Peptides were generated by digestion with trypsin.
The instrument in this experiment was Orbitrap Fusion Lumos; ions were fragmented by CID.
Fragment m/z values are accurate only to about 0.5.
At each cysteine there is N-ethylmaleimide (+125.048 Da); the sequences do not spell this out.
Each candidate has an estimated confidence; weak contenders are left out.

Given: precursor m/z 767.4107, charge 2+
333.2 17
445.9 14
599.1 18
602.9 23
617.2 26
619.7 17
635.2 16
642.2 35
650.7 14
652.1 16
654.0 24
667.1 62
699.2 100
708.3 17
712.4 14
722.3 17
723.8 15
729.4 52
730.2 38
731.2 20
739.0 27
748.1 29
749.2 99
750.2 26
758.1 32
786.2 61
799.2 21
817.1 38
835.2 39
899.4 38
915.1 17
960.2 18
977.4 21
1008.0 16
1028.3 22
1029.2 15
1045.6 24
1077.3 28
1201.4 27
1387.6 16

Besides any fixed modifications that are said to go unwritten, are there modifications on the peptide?
The answer is no.

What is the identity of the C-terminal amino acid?
The residue is lysine (K).

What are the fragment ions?
333.2 y3; 445.9 y4; 642.2 y6; 699.2 y7; 786.2 y8; 899.4 y9; 1028.3 y10; 667.1 y13²⁺; 723.8 y14²⁺; 635.2 b6; 748.1 b7; 835.2 b8; 1201.4 b12; 1387.6 b14; 617.2 b6-H2O; 730.2 b7-H2O; 758.1 precursor-H2O²⁺; 731.2 b7-H2O iso1; 1029.2 y10 iso1

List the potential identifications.
SLFGTELSGPVIGEK
Conf.: 99%
Also possible: nothing close